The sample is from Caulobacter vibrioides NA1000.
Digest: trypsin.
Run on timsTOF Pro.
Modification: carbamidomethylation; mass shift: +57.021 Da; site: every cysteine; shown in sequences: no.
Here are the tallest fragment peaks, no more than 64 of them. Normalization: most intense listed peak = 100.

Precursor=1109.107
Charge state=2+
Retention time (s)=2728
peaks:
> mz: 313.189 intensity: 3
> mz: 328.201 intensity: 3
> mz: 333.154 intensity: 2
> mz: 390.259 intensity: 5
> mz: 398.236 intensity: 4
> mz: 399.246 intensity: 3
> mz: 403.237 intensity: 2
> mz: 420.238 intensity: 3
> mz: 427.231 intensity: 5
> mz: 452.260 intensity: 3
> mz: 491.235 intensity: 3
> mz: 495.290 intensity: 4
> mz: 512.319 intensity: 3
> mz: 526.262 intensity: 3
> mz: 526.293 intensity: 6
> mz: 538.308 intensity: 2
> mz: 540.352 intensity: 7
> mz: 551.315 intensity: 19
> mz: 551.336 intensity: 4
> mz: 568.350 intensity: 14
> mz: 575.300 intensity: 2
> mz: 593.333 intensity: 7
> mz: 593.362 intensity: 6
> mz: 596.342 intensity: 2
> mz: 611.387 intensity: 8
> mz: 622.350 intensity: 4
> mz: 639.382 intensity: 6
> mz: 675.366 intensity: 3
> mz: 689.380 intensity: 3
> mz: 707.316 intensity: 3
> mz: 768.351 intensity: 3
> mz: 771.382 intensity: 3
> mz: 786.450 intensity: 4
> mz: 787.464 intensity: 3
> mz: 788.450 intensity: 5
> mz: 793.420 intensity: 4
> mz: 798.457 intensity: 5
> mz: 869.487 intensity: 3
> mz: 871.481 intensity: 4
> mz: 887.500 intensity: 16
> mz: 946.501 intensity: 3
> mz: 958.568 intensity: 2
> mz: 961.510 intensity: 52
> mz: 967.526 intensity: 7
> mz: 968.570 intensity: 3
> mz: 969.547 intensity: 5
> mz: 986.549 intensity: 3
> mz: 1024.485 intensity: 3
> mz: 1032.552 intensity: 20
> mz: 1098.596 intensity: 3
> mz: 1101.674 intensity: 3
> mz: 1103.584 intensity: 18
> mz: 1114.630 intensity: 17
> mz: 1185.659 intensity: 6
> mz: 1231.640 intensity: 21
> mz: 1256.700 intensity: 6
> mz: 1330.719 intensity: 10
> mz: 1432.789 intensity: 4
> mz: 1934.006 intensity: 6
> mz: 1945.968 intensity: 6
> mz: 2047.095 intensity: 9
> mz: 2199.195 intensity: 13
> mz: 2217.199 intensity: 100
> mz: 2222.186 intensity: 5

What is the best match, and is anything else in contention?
{"AVLNGLAFTVQAAPAAEGFTIR": "firm, 99%"}

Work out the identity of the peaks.
593.333 y5, 793.420 y7, 961.510 y9, 1032.552 y10, 1103.584 y11, 1231.640 y12, 1330.719 y13, 1934.006 y19, 967.526 y19++, 2047.095 y20, 398.236 b4, 568.350 b6, 639.382 b7, 786.450 b8, 887.500 b9, 986.549 b10, 1114.630 b11, 1185.659 b12, 1256.700 b13, 551.315 b6-NH3, 622.350 b7-NH3, 869.487 b9-H2O, 968.570 b10-H2O, 969.547 b10-NH3, 540.352 a6, 611.387 a7, 958.568 a10, 2217.199 precursor

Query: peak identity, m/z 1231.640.
Ion y12 is the peak at m/z 1231.640: the last 12 residues (QAAPAAEGFTIR), charge 1+.

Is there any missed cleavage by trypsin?
Missed cleavages: none.

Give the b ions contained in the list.
b4, b6, b7, b8, b9, b10, b11, b12 and b13.

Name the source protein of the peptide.
propionyl-CoA carboxylase (CCNA_02261, A0A0H3CA85), residues 548 to 569.